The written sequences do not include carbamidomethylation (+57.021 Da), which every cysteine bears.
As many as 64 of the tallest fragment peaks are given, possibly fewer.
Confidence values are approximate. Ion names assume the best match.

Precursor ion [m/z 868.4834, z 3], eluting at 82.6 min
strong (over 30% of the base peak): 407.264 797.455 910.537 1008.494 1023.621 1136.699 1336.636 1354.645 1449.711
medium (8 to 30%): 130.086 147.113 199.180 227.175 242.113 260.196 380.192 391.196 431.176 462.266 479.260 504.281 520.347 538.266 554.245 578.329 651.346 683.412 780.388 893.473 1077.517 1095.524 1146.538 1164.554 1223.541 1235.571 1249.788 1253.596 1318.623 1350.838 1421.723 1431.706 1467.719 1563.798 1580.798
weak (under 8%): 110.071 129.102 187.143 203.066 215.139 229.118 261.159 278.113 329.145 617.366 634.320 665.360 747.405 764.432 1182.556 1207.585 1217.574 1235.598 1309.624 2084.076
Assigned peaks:
  147.113 y1 +K
  260.196 y2 +L
  407.264 y3 +F
  520.347 y4 +I
  683.412 y5 +Y
  797.455 y6 +N
  910.537 y7 +I
  1023.621 y8 +L
  1136.699 y9 +I
  1249.788 y10 +L
  1350.838 y11 +T
  380.192 b3 +IEH
  479.260 b4 +V
  578.329 b5 +V
  665.360 b6 +S
  780.388 b7 +D
  893.473 b8 +L
  1008.494 b9 +D
  1095.524 b10 +S
  1182.556 b11 +S
  1253.596 b12 +A
  1354.645 b13 +T
  1467.719 b14 +L
  1580.798 b15 +I
  2084.076 b19
  129.102 y1-18
  130.086 y1-17
  1077.517 b10-18
  1164.554 b11-18
  1235.598 b12-18
  1336.636 b13-18
  1449.711 b14-18
  215.139 a2
  199.180 internal LI-28
  203.066 internal SD
  227.175 internal LI
  229.118 internal DL
  261.159 internal IF
  278.113 internal NY
  391.196 internal INY
  431.176 internal SDLD
  504.281 internal LINY
  538.266 internal NYIF
  110.071 immonium H
Best hit: IEHVVSDLDSSATLILINYIFLK
Chance of being right: 50%
Other possibilities: LEHVVSDLDSSATLILINYIFLK (confidence 50%)
These differ only by I and L, which have the same mass.
Neutral mass: 2602.428 Da

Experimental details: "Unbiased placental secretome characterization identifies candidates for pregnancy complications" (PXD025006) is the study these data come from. This sample is of Mus musculus origin. Enzymatic digestion was performed using trypsin. Which instrument? Q Exactive.